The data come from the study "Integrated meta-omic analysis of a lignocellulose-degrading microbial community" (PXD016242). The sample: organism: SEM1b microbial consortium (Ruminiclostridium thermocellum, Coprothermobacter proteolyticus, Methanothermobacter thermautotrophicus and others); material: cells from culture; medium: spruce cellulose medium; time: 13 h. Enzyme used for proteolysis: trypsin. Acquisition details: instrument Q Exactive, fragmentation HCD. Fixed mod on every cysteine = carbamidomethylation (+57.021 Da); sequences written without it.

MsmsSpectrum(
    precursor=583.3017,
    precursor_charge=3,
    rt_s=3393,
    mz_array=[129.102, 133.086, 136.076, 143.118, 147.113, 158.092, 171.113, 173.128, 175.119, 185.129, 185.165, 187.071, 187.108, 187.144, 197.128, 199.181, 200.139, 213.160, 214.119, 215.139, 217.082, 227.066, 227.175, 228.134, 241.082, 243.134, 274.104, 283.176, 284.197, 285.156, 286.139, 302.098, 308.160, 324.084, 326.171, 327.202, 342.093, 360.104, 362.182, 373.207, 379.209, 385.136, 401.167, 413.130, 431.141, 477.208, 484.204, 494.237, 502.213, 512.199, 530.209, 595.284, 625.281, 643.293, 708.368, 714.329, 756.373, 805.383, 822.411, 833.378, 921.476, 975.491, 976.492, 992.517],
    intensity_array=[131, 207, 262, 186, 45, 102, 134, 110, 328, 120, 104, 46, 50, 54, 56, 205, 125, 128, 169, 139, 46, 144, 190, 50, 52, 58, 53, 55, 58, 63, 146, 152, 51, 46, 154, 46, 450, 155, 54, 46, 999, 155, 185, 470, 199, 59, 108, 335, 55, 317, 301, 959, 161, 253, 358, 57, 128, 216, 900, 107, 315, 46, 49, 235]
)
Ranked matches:
1. EDDAVILAVNLTDGFR (prob. 99%)
Molecular formula: C76H122N20O27 | Mass error: +2.5 ppm | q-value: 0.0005 | From protein: Alkyl hydroperoxide reductase/ Thiol specific antioxidant/ Mal allergen (Cthe_1947, A3DGT6) | Residues: 114-129 | Neutral mass: 1746.883 Da | Residues whose order the peaks leave open: E1-D3, G14-F15
Explained peaks: 379.209 y3, 595.284 y5, 822.411 y7, 413.130 b4-H2O, 342.093 b3-H2O, 708.368 y6, 494.237 y4, 175.119 y1, 512.199 b5-H2O, 921.476 y8, 530.209 b5, 643.293 b6, 992.517 y9, 805.383 y7-NH3, 199.181 int IL-CO, 431.141 b4, 227.175 int IL, 143.118 int AV-CO, 401.167 int DDAV, 214.119 int VN, 625.281 b6-H2O, 360.104 b3, 302.098 int DDA, 286.139 int DAV, 227.066 b2-H2O, 215.139 int LT, 171.113 int AV, 756.373 b7, 213.160 int VI, 200.139 int NL-CO, 185.129 int LA, 185.165 int VI-CO, 158.092 y1-NH3, 285.156 int AVN, 477.208 y4-NH3, 284.197 int AVI, 197.128 int LT-H2O, 502.213 a5, 362.182 y3-NH3, 187.144 int LT-CO, 274.104 int TDG, 228.134 int NL, 976.492 y9-NH3 M+1, 975.491 y9-NH3, 327.202 int VNL, 187.071 int DA, 217.082 a2